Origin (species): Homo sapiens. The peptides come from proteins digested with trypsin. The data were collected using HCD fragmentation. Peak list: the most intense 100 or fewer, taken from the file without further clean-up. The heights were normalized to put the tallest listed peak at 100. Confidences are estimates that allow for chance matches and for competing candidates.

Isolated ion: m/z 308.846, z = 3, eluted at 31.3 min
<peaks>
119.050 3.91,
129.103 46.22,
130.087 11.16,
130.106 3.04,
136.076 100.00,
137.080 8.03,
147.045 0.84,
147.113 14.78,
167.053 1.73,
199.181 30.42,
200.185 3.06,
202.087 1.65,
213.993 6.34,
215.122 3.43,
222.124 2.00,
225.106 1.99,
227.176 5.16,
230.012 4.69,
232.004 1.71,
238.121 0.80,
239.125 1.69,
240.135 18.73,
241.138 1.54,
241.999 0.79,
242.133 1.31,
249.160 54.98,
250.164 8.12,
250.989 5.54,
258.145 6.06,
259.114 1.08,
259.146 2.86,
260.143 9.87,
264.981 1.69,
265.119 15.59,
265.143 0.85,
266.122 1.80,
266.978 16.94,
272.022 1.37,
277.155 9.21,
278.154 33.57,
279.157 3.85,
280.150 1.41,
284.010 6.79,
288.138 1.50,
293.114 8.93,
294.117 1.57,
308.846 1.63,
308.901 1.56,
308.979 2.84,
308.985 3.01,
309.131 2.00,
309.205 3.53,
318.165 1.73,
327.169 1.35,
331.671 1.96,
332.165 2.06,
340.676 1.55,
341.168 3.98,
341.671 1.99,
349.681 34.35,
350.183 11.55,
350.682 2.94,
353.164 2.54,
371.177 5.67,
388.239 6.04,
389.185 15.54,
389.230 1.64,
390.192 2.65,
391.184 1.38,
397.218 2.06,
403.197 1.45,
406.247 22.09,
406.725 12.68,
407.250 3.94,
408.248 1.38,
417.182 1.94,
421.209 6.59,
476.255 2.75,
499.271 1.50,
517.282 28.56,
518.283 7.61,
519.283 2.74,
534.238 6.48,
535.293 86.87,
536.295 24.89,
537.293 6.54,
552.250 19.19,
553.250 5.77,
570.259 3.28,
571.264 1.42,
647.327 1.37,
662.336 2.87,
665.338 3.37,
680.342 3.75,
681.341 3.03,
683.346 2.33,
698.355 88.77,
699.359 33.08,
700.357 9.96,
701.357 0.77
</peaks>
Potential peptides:
* LLYEKMK: very high, 99%
Elemental formula: C43H73N9O11S
Explained intensity: 86%
Bonds covered: 5 of 6
Protein match: Neuroendocrine protein 7B2 (SCG5, P05408)
Protein's organism: Homo sapiens
Observed mass: 923.516 Da
Labelled peaks:
- imm. Y, 136.076
- y5, 698.355
- y4, 535.293
- internal LY-CO, 249.160
- y1-H2O, 129.103
- y5 2+, 349.681
- y2, 278.154
- y5 13C, 699.359
- a2, 199.181
- y4-H2O, 517.282
- y4 13C, 536.295
- y3, 406.247
- internal YEKM, 552.250
- internal EK-H2O, 240.135
- internal YE-CO, 265.119
- internal EKM, 389.185
- y1, 147.113
- y5 2+ 13C, 350.183
- y1-NH3, 130.087
- y5 13C2, 700.357
- y2-H2O, 260.143
- internal LY, 277.155
- internal YE, 293.114
- internal LY-CO 13C, 250.164
- imm. Y 13C, 137.080
- y4-H2O 13C, 518.283
- internal YEK, 421.209
- y4 13C2, 537.293
- internal EK, 258.145
- y3-H2O, 388.239
- internal YEKM 13C, 553.250
- internal EKM-H2O, 371.177
- b2, 227.176
- y5-NH3 2+, 341.168
- y3 13C, 407.250
- y2 13C, 279.157
- y5-H2O, 680.342
- a2 13C, 200.185
- y1-H2O 13C, 130.106
- y5-H2O 13C, 681.341
- y5 2+ 13C2, 350.682
- y4-H2O 2+, 259.146
- y4-H2O 13C2, 519.283
- y6-H2O 2+, 397.218
- y5-NH3 2+ 13C, 341.671
- internal YE-CO 13C, 266.122
- parent 3+, 308.846
- internal YE 13C, 294.117
- y5-H2O 2+, 340.676
- internal EK-H2O 13C, 241.138
- internal YEK-H2O, 403.197
- y5 13C3, 701.357